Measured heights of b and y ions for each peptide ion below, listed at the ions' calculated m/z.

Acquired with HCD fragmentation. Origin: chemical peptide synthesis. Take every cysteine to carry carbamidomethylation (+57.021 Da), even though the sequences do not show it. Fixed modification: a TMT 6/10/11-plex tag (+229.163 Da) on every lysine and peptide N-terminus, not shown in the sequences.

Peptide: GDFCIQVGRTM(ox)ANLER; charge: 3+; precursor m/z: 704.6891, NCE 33
175.119, 1000 <y1>
709.318, 450 <b4>
402.219, 400 <b2>
631.829, 200 <b9++>
822.402, 200 <b5>
969.474, 200 <b15++>
549.287, 150 <b3>
848.411, 150 <b13++>
855.924, 150 <y14++>
602.326, 100 <y5>
904.953, 100 <b14++>
950.460, 100 <b6>
850.409, 50 <y7>
1049.529, 50 <b7>

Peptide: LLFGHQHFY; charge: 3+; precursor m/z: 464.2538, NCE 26
531.806, 1000 <b7++>
463.276, 410 <b6++>
456.338, 330 <b2>
925.546, 240 <b6>
329.150, 220 <y2>
660.428, 220 <b4>
182.081, 170 <y1>
605.340, 160 <b8++>
343.254, 90 <b1>
366.167, 90 <y5++>
399.247, 90 <b5++>
797.487, 90 <b5>
603.407, 80 <b3>
394.677, 60 <y6++>
788.347, 60 <y6>
466.208, 50 <y3>
594.267, 50 <y4>
731.326, 30 <y5>
468.212, 20 <y7++>
935.416, 10 <y7>

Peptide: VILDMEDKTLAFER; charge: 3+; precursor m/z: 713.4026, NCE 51
329.239, 1000 <b1>
175.119, 910 <y1>
670.434, 610 <b4>
442.323, 580 <b2>
555.407, 210 <b3>
522.267, 130 <y4>
1045.544, 110 <b7>
304.162, 100 <y2>
635.351, 100 <y5>
451.230, 80 <y3>
226.119, 70 <y3++>
736.399, 60 <y6>
801.474, 60 <b5>
930.517, 60 <b6>
547.332, 40 <y7++>
701.904, 40 <b8++>
1093.657, 20 <y7>

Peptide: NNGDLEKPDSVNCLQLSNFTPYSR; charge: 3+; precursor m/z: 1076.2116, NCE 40
630.304, 1000 <b4>
721.388, 870 <b9++>
872.431, 540 <b6>
522.267, 500 <y4>
615.348, 470 <b7++>
175.119, 410 <y1>
971.458, 340 <y8>
871.460, 310 <b12++>
1212.601, 310 <y10>
344.213, 280 <b1>
1084.542, 250 <y9>
951.475, 210 <b13++>
743.389, 190 <b5>
884.426, 190 <y7>
764.904, 180 <b10++>
623.315, 170 <y5>
770.383, 150 <y6>
458.256, 140 <b2>
814.438, 140 <b11++>
1325.685, 130 <y11>
1072.046, 120 <b15++>
1785.859, 120 <y15>
1599.758, 110 <y13>
515.278, 100 <b3>
262.151, 90 <y2>
1008.017, 80 <b14++>
1485.715, 60 <y12>
1441.769, 50 <b9>
663.875, 40 <b8++>

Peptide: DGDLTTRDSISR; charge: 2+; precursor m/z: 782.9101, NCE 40
462.267, 1000 <y4>
517.246, 970 <b3>
610.815, 630 <y11++>
175.119, 610 <y1>
524.791, 550 <y9++>
345.197, 500 <b1>
577.294, 280 <y5>
731.377, 260 <b5>
630.330, 240 <b4>
988.526, 190 <b7>
695.854, 170 <b11++>
552.280, 160 <b8++>
1103.553, 160 <b8>
262.151, 130 <y2>
1390.701, 120 <b11>
595.796, 100 <b9++>
832.425, 100 <b6>
375.235, 70 <y3>
402.219, 70 <b2>
1048.575, 70 <y9>
1220.623, 60 <y11>
494.767, 50 <b7++>
582.304, 40 <y10++>
417.725, 30 <y7++>
468.249, 30 <y8++>
834.443, 30 <y7>
1190.585, 30 <b9>
1303.669, 30 <b10>
733.395, 10 <y6>

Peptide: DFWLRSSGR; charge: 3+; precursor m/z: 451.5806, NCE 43
345.197, 1000 <b1>
492.266, 790 <b2>
406.204, 630 <y4>
504.772, 510 <y8++>
175.119, 300 <y1>
678.345, 260 <b3>
319.172, 170 <y3>
232.140, 80 <y2>
338.198, 80 <y6++>
431.238, 70 <y7++>
474.269, 60 <b5++>
589.811, 60 <b8++>
281.656, 50 <y5++>
561.301, 40 <b7++>
791.429, 40 <b4>
675.390, 10 <y6>